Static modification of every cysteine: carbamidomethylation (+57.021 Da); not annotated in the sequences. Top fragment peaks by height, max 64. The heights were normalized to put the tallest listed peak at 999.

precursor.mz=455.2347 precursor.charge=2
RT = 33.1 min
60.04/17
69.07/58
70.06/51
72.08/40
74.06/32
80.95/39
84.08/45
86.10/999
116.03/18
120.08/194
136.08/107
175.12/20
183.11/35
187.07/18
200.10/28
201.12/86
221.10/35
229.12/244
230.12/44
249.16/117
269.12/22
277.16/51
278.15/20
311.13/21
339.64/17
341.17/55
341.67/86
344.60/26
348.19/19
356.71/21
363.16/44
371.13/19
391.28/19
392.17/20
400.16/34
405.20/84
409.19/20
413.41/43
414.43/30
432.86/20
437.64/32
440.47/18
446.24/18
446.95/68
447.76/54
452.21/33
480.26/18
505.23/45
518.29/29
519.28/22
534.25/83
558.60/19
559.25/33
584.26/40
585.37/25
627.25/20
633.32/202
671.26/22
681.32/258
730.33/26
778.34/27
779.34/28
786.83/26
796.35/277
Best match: IYDELTR, probability 75%
Precursor neutral mass: 908.455 Da
Explained peaks:
- 175.12: y1
- 518.29: y4
- 633.32: y5
- 277.16: b2
- 249.16: a2
- 74.06: imm. T
- 86.10: imm. L/I
- 136.08: imm. Y

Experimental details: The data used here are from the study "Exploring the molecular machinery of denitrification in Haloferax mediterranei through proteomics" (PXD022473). Sample: Haloferax mediterranei ATCC 33500. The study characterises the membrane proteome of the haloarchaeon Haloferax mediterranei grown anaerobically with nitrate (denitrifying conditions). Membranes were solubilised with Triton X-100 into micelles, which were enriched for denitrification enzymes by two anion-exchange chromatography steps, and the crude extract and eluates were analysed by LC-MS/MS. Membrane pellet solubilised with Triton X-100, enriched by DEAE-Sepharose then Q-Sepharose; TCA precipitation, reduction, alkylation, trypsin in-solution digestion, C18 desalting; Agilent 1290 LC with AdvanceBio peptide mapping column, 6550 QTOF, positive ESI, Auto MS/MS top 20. Conditions of this sample: strain: R-4 (ATCC 33500); material: membrane fraction (detergent micelles); genotype: wild type; treatment: anaerobic with 50 mM nitrate (denitrifying); time: 6 days anaerobic incubation; medium: 20% salt water with 0.5% yeast extract; extract: Triton X-100 solubilised membrane proteins; method: reversed-phase peptide LC, positive ESI QTOF, Auto MS/MS. The proteins underwent trypsin digestion. Method used for fragmentation: CID.